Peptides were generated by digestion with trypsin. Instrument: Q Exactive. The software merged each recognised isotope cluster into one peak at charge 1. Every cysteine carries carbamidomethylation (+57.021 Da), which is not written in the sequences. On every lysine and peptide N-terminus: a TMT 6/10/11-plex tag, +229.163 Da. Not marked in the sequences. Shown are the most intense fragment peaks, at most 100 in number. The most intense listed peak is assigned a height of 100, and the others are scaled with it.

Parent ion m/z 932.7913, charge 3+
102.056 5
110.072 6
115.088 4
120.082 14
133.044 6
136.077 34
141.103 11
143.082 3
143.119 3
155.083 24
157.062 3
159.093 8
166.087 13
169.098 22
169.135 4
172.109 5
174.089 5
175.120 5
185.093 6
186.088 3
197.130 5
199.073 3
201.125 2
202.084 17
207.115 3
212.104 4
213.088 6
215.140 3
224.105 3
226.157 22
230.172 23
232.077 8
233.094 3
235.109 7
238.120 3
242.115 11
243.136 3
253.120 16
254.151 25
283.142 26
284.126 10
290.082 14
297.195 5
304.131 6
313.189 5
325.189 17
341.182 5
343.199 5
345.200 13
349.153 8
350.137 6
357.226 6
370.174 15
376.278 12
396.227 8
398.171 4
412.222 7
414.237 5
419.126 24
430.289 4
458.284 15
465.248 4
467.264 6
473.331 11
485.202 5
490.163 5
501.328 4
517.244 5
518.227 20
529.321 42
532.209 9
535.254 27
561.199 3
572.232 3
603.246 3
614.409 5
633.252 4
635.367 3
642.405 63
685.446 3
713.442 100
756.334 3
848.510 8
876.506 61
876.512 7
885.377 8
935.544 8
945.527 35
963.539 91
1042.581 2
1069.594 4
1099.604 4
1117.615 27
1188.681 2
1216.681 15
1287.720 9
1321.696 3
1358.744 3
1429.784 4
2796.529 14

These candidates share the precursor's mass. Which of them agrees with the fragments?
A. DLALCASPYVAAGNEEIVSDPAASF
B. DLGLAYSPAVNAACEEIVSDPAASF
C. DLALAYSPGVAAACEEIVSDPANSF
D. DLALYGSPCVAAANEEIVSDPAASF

C, that is, DLALAYSPGVAAACEEIVSDPANSF. Matching b and y ions: 6 for A, 6 for B, 14 for C and 6 for D.

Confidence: almost certain
Fragment assignments:
mz,ion
166.087,y1
253.120,y2
535.254,y5
345.200,b1
458.284,b2
529.321,b3
642.405,b4
713.442,b5
876.506,b6
963.539,b7
1117.615,b9
1216.681,b10
1287.720,b11
1429.784,b13
235.109,y2-18
349.153,y3-18
350.137,y3-17
517.244,y5-18
518.227,y5-17
633.252,y6-17
945.527,b7-18
1042.581,b8-18
1099.604,b9-18
430.289,a2
501.328,a3
614.409,a4
685.446,a5
848.510,a6
935.544,a7
1188.681,a10
115.088,int AA-28
141.103,int PA-28
143.082,int AA
155.083,int PG
169.098,int PA
174.089,int NS-28
185.093,int SP
186.088,int AN
202.084,int NS
213.088,int DP
215.140,int EI-28
224.105,int SPG-18
232.077,int AC
242.115,int SPG
243.136,int EI
254.151,int PGV
283.142,int PAN
284.126,int DPA
290.082,int CE
313.189,int VAAA
325.189,int PGVA
341.182,int SPGV
370.174,int PANS
396.227,int PGVAA
398.171,int DPAN
419.126,int CEE
467.264,int PGVAAA
490.163,int ACEE
532.209,int CEEI
102.056,immonium E
120.082,immonium F
133.044,immonium C(cam)
136.077,immonium Y
230.172,whole tag